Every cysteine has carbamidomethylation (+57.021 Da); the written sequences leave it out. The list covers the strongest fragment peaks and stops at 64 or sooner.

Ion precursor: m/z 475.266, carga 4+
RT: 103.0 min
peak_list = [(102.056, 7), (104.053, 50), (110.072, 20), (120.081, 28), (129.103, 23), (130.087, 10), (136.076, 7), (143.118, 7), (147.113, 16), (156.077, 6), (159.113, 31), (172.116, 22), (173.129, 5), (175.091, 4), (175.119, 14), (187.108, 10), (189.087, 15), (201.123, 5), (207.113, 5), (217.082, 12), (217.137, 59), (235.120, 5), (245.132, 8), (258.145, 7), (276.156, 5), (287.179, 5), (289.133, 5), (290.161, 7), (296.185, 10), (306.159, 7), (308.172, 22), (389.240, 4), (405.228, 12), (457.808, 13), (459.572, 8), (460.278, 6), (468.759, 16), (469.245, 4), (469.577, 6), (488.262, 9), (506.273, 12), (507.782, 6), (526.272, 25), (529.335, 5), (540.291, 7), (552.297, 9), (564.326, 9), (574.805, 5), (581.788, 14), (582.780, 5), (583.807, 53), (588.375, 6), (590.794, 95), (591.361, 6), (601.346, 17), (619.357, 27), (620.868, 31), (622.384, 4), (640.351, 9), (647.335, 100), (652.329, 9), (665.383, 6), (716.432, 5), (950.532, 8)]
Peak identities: 147.113 y1; 276.156 y2; 389.240 y3; 460.278 y4; 588.375 y5; 716.432 y6; 950.532 y8; 540.291 y9^2; 583.807 y10^2; 640.351 y11^2; 308.172 b3; 405.228 b4; 506.273 b5; 619.357 b6; 129.103 y1-18; 130.087 y1-17; 258.145 y2-18; 574.805 y10-18^2; 290.161 b3-18; 488.262 b5-18; 601.346 b6-18; 143.118 a2; 591.361 a6; 173.129 IS-28 internal; 189.087 SE-28 internal; 201.123 IS internal; 217.082 SE internal; 235.120 HP internal; 102.056 Imm-E; 110.072 Imm-H; 120.081 Imm-F
Candidate: GIHPTIISESFQKALEK (0.99)
Theoretical neutral mass: 1897.0309 Da; Matched intensity: 39%; Cleavages seen: 13 of 16; Protein: T-complex protein 1 subunit delta (CCT4, P50991); Protein positions: 127-143; Protein's organism: Homo sapiens; Observed mass: 1897.035 Da; Order taken from the database: G1-H3, S10-F11

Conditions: Taxon: Homo sapiens. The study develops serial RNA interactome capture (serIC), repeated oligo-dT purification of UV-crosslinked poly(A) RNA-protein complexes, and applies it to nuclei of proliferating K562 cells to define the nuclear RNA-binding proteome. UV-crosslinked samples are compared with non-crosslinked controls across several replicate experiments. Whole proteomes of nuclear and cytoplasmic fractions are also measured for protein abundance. Experimental condition: strain: K562; material: cytoplasmic fraction; extract: total protein; method: nanoLC-MS/MS Q Exactive Plus, data-dependent. Peptides were produced with trypsin as the protease. Fragmentation: HCD.